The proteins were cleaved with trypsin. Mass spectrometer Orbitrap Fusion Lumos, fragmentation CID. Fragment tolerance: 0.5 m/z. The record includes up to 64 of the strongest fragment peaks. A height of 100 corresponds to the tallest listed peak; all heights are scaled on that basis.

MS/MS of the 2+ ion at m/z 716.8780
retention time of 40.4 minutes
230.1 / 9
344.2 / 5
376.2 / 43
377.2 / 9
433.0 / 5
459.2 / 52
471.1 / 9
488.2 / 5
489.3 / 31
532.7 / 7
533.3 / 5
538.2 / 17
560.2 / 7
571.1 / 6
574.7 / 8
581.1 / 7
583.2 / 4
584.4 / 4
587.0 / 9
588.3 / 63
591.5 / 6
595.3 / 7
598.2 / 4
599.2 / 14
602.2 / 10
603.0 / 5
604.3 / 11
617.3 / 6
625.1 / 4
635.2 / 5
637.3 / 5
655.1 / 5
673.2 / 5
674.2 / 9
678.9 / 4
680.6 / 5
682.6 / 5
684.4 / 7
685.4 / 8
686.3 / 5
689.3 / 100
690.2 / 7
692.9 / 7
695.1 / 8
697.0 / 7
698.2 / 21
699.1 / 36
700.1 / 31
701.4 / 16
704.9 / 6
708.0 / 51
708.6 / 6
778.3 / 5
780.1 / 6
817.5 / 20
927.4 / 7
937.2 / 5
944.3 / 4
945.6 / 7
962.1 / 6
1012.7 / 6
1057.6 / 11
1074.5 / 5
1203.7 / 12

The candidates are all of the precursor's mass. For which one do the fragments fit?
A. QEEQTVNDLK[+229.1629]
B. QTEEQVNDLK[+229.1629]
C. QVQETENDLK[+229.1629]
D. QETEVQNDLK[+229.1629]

B, peptide QTEEQVNDLK[+229.1629]. b and y ions matched: 7 for A, 13 for B, 6 for C and 11 for D.

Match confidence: almost certain, 99%
Assigned peaks:
376.2: y1
489.3: y2
604.3: y3
817.5: y5
945.6: y6
1074.5: y7
538.2: y7^2
1203.7: y8
602.2: y8^2
230.1: b2
488.2: b4
944.3: b8
701.4: y4-NH3
471.1: b4-NH3
598.2: b5-H2O
599.2: b5-NH3
698.2: b6-NH3
1057.6: y7-NH3 or b9
708.0: precursor-H2O^2
377.2: y1 isotope